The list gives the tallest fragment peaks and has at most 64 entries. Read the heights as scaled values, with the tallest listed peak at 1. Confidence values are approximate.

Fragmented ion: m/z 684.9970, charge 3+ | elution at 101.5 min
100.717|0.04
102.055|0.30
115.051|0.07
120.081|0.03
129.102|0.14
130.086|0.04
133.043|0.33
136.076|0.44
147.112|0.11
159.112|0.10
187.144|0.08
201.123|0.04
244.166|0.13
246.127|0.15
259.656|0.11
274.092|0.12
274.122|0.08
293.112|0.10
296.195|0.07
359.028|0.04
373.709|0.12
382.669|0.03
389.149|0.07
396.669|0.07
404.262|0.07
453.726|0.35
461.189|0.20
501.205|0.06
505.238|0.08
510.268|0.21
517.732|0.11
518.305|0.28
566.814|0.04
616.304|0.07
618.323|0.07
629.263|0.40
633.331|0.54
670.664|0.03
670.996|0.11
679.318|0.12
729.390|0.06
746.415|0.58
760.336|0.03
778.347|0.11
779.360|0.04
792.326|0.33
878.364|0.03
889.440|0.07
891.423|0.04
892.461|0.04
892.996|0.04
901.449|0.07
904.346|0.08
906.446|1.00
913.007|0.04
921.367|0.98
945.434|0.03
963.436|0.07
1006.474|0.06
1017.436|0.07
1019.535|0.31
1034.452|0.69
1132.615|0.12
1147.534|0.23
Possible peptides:
  [+43.0058]-ADRDQYELLC[+57.0215]LDNTRK: 85%
Modified residues: carbamylation on the N-terminus and carbamidomethylation on C10 | Formula: C84H137N27O31S | Calculated mass: 2051.9695 Da | Precursor error: -0.1 ppm | Intensity explained: 85% | Bond coverage: 12 of 15 | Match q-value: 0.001 | Observed mass: 2051.969 Da | Order not shown by the fragments: D2-D4, T14-R15
Peak assignments: 102.055 -> imm. E; 115.051 -> b1; 129.102 -> y1-18; 130.086 -> y1-17; 133.043 -> imm. C(cam); 136.076 -> imm. Y; 147.112 -> y1; 246.127 -> internal-LC[+57.0215]-28; 259.656 -> y4^2; 274.122 -> internal-LC[+57.0215]; 293.112 -> internal-YE; 373.709 -> y6^2; 389.149 -> internal-C[+57.0215]LD; 396.669 -> b6^2; 404.262 -> y3; 453.726 -> y7^2; 461.189 -> b7^2; 501.205 -> b4; 510.268 -> y8^2; 517.732 -> b8^2; 518.305 -> y4; 566.814 -> y9^2; 616.304 -> y5-17; 629.263 -> b5; 633.331 -> y5; 679.318 -> prec-17^3; 729.390 -> y6-17; 746.415 -> y6; 792.326 -> b6; 904.346 -> b7-17; 906.446 -> y7; 921.367 -> b7; 945.434 -> b15-17^2; 1017.436 -> b8-17; 1019.535 -> y8; 1034.452 -> b8; 1132.615 -> y9; 1147.534 -> b9

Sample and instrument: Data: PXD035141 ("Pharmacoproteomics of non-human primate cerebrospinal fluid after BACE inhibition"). The sample was sourced from Macaca mulatta. Experimental condition: material: cerebrospinal fluid. The digesting enzyme was trypsin. Run on Q Exactive, fragmented with HCD.